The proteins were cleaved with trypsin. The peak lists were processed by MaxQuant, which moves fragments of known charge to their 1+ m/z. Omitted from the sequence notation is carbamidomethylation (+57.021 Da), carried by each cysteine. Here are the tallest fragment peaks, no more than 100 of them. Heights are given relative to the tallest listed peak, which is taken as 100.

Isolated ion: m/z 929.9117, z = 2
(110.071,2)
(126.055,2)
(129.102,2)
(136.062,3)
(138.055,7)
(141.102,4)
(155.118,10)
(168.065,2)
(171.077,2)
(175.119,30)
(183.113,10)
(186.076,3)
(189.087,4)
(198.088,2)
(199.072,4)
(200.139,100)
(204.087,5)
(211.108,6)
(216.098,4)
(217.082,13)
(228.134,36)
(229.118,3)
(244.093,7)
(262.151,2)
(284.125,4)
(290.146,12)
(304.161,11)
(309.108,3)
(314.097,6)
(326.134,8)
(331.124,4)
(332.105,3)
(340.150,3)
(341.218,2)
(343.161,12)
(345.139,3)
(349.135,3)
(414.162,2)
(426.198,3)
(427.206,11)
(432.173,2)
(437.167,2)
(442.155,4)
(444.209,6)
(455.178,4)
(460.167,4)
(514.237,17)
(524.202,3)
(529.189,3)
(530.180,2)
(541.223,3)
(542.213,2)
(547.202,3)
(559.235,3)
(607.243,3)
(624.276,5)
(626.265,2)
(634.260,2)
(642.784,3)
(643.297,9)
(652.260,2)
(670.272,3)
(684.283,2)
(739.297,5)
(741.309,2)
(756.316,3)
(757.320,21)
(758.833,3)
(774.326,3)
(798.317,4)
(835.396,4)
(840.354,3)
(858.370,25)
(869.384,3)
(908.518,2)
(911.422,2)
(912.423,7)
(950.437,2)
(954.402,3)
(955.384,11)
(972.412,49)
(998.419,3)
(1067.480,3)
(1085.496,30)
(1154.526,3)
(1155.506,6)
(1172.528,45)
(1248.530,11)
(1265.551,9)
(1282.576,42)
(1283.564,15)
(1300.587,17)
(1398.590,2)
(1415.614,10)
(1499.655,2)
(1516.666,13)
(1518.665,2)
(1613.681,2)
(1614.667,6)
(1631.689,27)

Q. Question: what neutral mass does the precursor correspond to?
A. 1857.809 Da; that is (m/z − 1.00728) times 2.

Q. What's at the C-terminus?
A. Arginine [R].

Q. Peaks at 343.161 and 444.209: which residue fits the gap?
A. The gap amounts to 101.048; the matching residue is threonine (T) at residue mass 101.048.

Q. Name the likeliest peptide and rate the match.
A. NIDTDQSLNTDQSHDR
Chance of being right: 99%

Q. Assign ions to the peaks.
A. imm(H) = 110.071 | y1+ = 175.119 | int DT-CO = 189.087 | int QS-H2O = 198.088 | int DT-H2O = 199.072 | a2+ = 200.139 | b2-NH3+ = 211.108 | int QS = 216.098 | int DT = 217.082 | b2+ = 228.134 | int ID = 229.118 | int DQ = 244.093 | y2+ = 290.146 | b3-NH3+ = 326.134 | int DQS = 331.124 | b3+ = 343.161 | int TDQ = 345.139 | b4-H2O+ = 426.198 | y3+ = 427.206 | int TDQS = 432.173 | b4+ = 444.209 | int DTDQ = 460.167 | y4+ = 514.237 | b5-H2O+ = 541.223 | b5-NH3+ = 542.213 | b5+ = 559.235 | b6-NH3+ = 670.272 | b7-H2O+ = 756.316 | y6+ = 757.320 | y13++ = 758.833 | b7+ = 774.326 | y7-H2O+ = 840.354 | y7+ = 858.370 | y8-H2O+ = 954.402 | y8-NH3+ = 955.384 | y8+ = 972.412 | y9-H2O+ = 1067.480 | y9+ = 1085.496 | y10-H2O+ = 1154.526 | y10-NH3+ = 1155.506 | y10+ = 1172.528 | y11-H2O+ = 1282.576 | y11-NH3+ = 1283.564 | y11+ = 1300.587 | y12-NH3+ = 1398.590 | y12+ = 1415.614 | y13+ = 1516.666 | y14-H2O+ = 1613.681 | y14-NH3+ = 1614.667 | y14+ = 1631.689

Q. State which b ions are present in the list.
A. b2, b3, b4, b5 and b7.

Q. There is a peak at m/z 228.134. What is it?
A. Peak m/z 228.134 -> b2+: the first 2 residues (NI), charge 1+.

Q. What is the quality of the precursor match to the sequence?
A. The calculated value is m/z 929.9117, and the resulting error is 0.0 ppm.

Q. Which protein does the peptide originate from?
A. Zinc finger and BTB domain-containing protein 14 isoform X1 (LOC118272236, A0A9R0DN14, Spodoptera frugiperda), residues 629 to 644; the same sequence is also encoded elsewhere (other genes: 1).